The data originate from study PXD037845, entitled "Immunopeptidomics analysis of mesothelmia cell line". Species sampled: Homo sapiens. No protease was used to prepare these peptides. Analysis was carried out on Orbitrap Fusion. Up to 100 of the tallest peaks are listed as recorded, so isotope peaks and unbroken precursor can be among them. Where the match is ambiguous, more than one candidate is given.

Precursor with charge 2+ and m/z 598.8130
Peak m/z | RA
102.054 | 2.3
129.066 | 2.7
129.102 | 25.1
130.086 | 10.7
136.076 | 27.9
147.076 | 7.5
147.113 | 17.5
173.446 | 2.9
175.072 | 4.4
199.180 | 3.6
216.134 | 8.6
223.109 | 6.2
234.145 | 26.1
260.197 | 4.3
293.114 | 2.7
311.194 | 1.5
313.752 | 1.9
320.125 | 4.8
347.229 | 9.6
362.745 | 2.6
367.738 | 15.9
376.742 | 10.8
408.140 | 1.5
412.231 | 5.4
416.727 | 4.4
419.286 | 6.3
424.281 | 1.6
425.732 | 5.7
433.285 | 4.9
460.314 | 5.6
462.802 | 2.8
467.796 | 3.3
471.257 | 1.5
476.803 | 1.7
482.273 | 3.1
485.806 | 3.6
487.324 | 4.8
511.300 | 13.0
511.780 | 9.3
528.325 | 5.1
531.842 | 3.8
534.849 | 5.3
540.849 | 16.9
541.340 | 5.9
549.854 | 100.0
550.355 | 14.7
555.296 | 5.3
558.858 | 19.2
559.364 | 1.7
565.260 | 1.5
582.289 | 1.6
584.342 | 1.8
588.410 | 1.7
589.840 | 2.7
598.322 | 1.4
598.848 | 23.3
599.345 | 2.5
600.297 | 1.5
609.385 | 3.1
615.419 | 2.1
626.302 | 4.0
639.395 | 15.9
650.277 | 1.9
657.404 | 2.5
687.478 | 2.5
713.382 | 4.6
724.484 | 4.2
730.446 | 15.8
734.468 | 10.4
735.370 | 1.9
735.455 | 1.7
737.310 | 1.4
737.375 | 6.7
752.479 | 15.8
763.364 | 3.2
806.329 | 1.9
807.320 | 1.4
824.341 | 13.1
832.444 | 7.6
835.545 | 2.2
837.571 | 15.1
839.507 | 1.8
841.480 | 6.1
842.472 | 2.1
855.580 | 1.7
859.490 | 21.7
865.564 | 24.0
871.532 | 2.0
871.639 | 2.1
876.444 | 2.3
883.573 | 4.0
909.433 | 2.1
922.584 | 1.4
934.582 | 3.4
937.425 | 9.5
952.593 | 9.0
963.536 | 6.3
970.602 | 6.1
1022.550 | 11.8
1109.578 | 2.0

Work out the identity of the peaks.
147.113,y1 +K
260.197,y2 +L
487.324,y4 +NL
615.419,y5 +K
730.446,y6 +D
859.490,y7 +E
1022.550,y8 +Y
511.780,y8 2+
1109.578,y9 +S
555.296,y9 2+
175.072,b2 +SS
824.341,b7
937.425,b8 +L
129.102,y1-H2O
130.086,y1-NH3
841.480,y7-H2O
320.125,b3-H2O
806.329,b7-H2O
807.320,b7-NH3
147.076,a2
909.433,a8
408.140,int. YED
471.257,int. DKNL
102.054,imm. E
136.076,imm. Y

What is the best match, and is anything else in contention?
* SSYEDKNLLK 99%

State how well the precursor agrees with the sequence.
theoretical_mz=598.8115; error=+2.5 ppm.

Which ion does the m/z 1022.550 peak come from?
The signal at m/z 1022.550 corresponds to y8, namely the last 8 residues (YEDKNLLK), charge 1+.

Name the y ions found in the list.
y1, y2, y4, y5, y6, y7, y8 and y9.

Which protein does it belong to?
Atos homolog protein A (ATOSA, Q32MH5), residues 523 to 532.